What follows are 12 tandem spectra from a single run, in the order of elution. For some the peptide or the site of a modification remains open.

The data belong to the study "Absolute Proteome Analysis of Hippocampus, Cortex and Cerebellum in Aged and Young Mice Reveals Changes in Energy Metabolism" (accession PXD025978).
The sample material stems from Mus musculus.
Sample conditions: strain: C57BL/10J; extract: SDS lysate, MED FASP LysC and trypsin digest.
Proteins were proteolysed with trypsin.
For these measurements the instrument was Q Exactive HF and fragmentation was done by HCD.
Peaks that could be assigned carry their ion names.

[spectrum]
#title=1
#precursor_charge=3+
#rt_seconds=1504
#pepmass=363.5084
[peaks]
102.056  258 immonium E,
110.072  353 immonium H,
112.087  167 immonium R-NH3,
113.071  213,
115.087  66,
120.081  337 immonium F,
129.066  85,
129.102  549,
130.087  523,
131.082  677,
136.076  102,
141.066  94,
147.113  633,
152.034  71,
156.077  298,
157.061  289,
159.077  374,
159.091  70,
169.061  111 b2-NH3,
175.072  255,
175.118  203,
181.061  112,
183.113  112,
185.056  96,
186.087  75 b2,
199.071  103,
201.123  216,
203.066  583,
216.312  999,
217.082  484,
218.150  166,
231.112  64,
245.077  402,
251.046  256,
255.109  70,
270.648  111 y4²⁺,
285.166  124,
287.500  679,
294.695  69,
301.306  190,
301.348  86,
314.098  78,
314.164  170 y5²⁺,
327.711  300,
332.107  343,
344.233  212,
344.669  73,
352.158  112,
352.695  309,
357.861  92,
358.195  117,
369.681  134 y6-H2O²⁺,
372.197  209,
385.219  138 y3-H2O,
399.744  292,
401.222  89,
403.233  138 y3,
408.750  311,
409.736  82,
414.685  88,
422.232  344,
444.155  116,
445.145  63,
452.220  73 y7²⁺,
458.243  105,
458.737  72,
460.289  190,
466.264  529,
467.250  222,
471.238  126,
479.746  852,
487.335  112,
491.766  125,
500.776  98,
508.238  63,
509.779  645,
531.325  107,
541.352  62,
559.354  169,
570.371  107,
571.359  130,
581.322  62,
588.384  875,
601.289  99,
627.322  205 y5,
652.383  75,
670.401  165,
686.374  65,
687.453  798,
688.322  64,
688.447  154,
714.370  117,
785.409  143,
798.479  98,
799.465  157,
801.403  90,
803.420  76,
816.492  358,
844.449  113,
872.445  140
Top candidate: GQFESHLRD
Certainty: 45%

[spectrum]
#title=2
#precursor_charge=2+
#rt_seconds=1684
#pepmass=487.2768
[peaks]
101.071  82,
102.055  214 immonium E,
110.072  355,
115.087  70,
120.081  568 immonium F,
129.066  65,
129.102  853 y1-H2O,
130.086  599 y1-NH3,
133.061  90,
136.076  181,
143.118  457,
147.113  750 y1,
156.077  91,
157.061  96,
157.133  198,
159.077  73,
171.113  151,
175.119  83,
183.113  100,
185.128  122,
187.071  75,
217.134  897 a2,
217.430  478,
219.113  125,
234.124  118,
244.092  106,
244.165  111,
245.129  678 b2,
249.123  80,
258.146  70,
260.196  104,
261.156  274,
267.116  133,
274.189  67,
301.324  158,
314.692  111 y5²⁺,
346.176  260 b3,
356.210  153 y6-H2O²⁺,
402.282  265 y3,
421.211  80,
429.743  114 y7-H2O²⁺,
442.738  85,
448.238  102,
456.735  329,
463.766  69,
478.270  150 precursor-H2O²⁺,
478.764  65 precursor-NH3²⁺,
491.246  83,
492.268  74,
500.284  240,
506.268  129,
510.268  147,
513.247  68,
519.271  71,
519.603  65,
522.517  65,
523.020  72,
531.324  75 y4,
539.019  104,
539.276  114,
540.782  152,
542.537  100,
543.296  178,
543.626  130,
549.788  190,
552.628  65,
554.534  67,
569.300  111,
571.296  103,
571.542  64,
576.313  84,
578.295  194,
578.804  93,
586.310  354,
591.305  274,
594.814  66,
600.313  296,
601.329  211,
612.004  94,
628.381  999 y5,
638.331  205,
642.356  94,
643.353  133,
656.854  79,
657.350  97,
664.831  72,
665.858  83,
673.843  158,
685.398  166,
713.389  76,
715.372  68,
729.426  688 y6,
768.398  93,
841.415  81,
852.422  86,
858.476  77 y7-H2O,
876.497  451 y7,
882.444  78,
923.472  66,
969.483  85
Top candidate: PFTPEVRK
Certainty: 99%
Formula: C45H72N12O12; Monoisotopic mass: 972.5393 Da

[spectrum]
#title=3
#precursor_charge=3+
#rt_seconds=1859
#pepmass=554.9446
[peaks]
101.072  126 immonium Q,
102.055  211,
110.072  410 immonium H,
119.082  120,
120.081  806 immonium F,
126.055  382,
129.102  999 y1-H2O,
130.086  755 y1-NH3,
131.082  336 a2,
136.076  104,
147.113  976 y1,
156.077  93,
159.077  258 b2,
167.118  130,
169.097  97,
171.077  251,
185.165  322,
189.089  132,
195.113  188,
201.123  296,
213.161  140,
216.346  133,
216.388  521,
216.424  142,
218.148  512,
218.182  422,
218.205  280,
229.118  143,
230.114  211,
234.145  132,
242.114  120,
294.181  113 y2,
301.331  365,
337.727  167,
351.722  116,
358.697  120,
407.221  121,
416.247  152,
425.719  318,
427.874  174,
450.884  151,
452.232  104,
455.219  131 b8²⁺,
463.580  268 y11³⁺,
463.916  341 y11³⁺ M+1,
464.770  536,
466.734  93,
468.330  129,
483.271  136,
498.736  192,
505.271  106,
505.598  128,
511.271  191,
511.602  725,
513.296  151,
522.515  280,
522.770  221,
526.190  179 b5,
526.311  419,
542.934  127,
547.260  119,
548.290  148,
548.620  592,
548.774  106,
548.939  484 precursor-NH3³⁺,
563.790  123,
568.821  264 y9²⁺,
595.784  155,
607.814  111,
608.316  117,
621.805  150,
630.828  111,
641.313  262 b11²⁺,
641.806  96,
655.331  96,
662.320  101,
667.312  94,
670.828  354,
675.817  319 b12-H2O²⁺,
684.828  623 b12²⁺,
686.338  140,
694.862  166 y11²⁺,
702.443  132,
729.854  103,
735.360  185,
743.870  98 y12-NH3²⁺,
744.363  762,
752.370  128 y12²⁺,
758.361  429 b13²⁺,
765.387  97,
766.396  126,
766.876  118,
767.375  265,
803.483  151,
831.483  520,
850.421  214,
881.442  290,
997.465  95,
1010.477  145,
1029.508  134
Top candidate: SADHDRARLMQSFK isolated at M+1
Certainty: 99%
Formula: C69H112N24O22S; Monoisotopic mass: 1660.8104 Da

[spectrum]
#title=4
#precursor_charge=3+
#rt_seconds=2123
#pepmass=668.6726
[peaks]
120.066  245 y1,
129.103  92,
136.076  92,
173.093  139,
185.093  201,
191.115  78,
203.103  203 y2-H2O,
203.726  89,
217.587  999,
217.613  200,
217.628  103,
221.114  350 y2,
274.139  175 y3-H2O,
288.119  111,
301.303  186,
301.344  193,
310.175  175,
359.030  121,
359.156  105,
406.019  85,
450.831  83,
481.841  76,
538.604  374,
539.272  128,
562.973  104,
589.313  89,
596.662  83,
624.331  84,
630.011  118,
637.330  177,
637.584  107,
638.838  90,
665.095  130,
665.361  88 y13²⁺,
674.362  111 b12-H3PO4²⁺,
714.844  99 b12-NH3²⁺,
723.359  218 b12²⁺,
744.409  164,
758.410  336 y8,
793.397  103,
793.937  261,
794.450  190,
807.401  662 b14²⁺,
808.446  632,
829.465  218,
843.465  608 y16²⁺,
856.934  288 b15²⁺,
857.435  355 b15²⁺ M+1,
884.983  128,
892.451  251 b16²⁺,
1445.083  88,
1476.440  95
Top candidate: T[+79.9663]HTRVSVQRTQAPAVATT
Certainty: 30%
Other candidates: THTRVS[+79.9663]VQRTQAPAVATT (prob. 25%); THT[+79.9663]RVSVQRTQAPAVATT (prob. 20%); THTRVSVQRT[+79.9663]QAPAVATT (prob. 10%)
These differ only in where the modification sits.

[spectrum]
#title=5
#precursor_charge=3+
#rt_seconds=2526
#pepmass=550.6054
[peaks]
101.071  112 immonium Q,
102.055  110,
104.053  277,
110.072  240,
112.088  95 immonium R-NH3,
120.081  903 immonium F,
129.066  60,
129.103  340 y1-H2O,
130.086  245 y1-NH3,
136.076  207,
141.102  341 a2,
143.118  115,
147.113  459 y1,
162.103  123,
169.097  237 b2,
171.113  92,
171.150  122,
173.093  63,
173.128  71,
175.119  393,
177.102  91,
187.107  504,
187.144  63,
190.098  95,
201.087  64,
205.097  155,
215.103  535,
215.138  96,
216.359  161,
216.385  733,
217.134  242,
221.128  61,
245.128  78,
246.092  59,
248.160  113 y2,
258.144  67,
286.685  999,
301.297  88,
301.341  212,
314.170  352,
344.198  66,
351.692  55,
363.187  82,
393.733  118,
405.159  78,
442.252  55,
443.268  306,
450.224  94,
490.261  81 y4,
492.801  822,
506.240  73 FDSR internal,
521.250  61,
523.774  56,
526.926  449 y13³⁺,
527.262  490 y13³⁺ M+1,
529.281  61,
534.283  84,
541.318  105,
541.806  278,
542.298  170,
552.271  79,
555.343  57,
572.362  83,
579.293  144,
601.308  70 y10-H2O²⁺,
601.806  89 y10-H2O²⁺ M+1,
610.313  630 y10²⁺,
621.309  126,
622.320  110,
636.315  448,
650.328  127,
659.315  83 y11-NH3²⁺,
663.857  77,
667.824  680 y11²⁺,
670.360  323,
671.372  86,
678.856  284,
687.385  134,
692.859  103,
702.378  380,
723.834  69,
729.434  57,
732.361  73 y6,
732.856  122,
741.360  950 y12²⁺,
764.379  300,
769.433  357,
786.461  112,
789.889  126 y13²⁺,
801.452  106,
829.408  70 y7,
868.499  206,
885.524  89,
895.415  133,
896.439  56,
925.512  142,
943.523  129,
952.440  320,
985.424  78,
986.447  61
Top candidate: APFDSRFPNQNQTK
Certainty: 99%
Formula: C72H108N22O23; Monoisotopic mass: 1648.7958 Da

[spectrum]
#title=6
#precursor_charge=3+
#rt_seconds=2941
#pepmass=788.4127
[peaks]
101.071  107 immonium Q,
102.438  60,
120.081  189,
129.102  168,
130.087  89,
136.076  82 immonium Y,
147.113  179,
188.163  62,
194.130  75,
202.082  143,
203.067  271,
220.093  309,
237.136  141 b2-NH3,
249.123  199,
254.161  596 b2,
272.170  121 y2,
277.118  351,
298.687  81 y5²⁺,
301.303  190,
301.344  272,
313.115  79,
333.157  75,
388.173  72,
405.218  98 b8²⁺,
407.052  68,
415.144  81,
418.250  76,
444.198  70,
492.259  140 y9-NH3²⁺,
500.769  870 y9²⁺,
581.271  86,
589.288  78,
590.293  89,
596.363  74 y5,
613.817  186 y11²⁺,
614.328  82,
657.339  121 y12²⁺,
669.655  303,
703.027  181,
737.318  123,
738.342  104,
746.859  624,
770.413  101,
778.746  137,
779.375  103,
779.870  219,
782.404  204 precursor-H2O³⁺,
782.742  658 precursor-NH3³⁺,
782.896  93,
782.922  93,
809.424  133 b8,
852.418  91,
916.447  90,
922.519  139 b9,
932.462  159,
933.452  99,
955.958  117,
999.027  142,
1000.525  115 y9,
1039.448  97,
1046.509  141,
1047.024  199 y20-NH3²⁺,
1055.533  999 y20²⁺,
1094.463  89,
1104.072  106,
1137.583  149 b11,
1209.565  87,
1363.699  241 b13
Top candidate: PRPSSGNLLQSPEPSYGPARPR
Certainty: 90%
Formula: C102H163N33O32; Monoisotopic mass: 2362.2142 Da

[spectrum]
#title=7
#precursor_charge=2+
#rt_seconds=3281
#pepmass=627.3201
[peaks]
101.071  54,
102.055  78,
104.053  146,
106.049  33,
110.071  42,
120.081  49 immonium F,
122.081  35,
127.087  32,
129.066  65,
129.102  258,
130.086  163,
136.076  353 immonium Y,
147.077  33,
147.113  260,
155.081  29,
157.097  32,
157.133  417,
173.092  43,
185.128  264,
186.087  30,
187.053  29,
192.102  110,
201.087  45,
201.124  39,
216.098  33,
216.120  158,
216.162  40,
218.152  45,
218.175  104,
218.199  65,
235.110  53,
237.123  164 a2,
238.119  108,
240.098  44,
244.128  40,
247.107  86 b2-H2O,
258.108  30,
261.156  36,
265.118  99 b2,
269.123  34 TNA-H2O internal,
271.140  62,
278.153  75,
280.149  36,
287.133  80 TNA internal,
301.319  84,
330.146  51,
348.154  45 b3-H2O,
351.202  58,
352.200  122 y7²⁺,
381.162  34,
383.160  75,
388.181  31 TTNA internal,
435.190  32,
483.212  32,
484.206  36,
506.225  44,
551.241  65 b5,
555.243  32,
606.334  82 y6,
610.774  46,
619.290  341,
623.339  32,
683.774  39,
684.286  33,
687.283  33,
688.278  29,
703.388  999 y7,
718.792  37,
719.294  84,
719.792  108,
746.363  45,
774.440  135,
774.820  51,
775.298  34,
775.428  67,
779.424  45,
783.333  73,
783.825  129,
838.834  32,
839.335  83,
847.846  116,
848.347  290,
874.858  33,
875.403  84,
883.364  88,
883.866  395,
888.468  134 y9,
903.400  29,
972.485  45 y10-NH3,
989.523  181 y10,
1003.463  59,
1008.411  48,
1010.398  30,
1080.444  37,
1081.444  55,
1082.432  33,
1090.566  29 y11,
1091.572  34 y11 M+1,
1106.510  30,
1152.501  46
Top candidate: YTTNAPGGFRVA
Certainty: 99%
Formula: C56H84N16O17; Monoisotopic mass: 1252.6200 Da

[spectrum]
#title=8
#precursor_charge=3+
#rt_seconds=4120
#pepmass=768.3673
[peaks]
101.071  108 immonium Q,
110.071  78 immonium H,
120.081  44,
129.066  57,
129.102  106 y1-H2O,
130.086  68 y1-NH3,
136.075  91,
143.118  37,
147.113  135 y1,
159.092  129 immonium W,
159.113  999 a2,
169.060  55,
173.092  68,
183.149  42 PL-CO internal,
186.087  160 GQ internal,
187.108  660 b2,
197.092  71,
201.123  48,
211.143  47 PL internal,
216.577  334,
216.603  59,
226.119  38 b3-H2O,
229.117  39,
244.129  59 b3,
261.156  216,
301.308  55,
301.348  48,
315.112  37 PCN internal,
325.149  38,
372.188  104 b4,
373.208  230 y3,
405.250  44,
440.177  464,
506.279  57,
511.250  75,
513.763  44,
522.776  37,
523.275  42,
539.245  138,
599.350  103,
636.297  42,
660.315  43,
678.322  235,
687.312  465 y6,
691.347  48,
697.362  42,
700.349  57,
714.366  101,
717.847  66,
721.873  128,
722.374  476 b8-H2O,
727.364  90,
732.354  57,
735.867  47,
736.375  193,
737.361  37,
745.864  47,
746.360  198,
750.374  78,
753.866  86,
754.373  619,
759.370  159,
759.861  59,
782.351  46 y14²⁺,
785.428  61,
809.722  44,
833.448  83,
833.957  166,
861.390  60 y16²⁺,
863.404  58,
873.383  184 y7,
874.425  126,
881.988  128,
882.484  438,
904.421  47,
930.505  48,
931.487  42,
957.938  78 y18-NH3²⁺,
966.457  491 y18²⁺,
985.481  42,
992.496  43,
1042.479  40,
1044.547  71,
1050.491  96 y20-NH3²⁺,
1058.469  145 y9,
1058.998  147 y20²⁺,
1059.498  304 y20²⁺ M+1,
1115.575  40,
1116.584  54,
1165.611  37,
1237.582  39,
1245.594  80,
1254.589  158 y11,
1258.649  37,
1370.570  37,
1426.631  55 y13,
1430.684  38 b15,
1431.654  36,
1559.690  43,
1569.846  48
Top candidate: SVGQPLTGHGDPVGQWPCNPEK
Certainty: 99%
Formula: C100H151N29O32S; Monoisotopic mass: 2302.0801 Da

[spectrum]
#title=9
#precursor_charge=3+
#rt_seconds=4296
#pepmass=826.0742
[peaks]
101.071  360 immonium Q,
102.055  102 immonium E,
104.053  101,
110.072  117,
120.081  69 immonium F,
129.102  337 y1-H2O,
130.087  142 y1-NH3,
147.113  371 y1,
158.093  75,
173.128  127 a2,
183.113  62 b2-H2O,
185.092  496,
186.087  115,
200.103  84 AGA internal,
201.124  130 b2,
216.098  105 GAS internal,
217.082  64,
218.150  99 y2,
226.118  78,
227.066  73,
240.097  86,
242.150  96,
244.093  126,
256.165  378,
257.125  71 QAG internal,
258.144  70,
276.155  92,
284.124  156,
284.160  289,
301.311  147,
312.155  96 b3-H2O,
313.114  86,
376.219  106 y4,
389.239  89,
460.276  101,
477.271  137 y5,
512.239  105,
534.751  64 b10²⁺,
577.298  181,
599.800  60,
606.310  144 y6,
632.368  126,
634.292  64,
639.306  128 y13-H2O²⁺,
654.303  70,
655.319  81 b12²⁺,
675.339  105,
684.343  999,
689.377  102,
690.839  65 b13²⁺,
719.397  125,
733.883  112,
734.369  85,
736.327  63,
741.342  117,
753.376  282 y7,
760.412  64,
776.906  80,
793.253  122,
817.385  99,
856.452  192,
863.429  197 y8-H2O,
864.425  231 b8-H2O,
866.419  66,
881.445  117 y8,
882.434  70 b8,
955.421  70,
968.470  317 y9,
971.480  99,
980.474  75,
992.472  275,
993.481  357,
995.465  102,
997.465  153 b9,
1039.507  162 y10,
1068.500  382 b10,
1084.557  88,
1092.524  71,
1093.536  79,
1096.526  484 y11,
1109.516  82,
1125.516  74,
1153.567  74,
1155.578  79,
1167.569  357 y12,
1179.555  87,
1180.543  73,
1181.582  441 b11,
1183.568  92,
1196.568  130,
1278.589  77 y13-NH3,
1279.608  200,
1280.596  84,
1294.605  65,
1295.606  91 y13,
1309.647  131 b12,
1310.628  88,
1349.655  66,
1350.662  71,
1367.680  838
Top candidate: LSELD[-18.0106]DRADALQAGASQFETSAAK
Certainty: 30%
Other candidates: LSELDD[-18.0106]RADALQAGASQFETSAAK (prob. 30%); LSELDDRAD[-18.0106]ALQAGASQFETSAAK (prob. 20%); LSE[-18.0106]LDDRADALQAGASQFETSAAK (prob. 10%)
These differ only in where the modification sits.

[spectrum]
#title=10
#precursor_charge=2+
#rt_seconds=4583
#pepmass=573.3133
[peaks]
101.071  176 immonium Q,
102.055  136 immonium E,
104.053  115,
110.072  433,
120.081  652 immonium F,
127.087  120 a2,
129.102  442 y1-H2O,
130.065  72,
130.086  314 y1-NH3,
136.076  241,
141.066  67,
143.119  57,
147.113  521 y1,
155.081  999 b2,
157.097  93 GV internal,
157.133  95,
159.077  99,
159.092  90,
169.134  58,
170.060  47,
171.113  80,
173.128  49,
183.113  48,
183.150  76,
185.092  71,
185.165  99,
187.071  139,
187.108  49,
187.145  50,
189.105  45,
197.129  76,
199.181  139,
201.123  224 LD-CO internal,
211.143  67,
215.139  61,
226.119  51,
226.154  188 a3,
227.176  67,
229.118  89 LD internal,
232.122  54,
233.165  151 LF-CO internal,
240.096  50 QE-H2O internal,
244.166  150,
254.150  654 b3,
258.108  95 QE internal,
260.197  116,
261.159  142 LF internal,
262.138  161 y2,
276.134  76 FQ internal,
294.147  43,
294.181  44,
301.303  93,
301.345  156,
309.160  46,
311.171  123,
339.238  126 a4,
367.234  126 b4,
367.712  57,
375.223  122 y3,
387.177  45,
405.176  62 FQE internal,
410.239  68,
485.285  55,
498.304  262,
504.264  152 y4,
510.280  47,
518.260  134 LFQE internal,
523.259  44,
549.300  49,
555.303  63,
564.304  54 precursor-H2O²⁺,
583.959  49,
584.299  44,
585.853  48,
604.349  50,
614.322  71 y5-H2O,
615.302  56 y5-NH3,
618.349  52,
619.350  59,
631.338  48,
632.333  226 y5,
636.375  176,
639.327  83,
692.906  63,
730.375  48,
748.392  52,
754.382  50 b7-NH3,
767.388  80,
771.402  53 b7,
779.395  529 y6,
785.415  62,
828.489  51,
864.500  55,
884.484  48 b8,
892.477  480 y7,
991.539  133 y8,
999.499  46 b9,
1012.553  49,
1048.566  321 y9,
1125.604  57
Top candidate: PGVLFQELDK
Certainty: 99%
Formula: C53H84N12O16; Monoisotopic mass: 1144.6128 Da

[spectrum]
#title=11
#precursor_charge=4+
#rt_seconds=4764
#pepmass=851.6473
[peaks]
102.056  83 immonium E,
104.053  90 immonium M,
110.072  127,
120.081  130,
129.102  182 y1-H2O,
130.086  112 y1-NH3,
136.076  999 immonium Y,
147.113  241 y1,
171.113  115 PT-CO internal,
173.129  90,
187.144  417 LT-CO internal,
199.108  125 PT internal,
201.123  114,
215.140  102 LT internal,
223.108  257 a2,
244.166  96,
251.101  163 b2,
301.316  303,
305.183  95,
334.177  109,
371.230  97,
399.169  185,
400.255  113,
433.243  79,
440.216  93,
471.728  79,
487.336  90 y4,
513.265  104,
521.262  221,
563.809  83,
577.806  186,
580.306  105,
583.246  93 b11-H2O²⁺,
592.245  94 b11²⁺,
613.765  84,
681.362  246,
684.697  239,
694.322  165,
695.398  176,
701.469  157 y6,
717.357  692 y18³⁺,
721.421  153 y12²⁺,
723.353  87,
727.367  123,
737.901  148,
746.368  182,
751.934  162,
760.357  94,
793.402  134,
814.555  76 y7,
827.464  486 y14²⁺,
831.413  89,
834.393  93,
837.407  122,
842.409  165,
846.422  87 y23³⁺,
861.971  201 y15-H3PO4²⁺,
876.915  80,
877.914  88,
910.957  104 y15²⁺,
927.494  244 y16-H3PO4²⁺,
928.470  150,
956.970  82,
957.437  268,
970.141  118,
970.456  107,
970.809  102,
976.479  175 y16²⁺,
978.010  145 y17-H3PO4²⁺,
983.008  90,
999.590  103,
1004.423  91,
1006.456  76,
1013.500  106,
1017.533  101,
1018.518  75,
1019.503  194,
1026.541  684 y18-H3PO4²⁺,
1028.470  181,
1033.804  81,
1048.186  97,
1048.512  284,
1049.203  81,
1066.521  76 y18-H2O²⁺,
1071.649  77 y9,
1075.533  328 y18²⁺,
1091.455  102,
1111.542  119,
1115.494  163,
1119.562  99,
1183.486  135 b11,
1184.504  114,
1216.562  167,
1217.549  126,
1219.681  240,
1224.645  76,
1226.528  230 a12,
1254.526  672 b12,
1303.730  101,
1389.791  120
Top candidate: YSEDSRETTGGAPTMS[+79.9663]PDLEQEQLTIRAIK
Certainty: 99%
Formula: C139H228N39O56PS; Monoisotopic mass: 3402.5650 Da

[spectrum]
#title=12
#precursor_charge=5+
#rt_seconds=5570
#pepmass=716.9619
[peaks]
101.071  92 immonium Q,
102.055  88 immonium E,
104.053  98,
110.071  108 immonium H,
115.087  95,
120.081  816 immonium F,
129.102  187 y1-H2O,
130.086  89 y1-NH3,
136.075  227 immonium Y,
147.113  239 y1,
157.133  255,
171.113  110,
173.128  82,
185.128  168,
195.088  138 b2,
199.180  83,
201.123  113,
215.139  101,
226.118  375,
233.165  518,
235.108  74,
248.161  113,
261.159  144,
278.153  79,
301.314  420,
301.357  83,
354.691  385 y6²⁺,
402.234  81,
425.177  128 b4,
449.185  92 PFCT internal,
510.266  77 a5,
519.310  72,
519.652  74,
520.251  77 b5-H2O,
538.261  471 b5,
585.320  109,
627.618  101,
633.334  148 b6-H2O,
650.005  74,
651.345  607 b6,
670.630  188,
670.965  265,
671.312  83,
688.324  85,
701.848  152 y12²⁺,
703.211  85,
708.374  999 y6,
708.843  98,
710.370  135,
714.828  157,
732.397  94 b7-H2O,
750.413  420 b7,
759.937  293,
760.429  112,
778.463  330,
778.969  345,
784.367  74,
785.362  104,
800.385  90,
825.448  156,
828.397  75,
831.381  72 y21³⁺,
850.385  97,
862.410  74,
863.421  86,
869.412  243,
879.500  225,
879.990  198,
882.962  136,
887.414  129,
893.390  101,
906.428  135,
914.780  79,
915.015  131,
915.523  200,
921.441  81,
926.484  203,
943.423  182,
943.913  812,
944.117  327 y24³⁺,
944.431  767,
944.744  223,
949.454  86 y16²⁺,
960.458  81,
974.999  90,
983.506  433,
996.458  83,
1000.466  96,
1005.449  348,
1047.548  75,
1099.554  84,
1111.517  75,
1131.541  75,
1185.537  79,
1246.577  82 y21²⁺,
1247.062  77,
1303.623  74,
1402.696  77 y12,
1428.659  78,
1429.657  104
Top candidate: GHTEIIVPQLTESYNSHRDPPEEEIPFCTLK isolated at M+1
Certainty: 80%
Other candidates: GHTEIIVPQLTESYN[+0.9840]SHRDPPEEEIPFCTLK (prob. 5%)
Deamidation and a 13C precursor both add about 1 Da.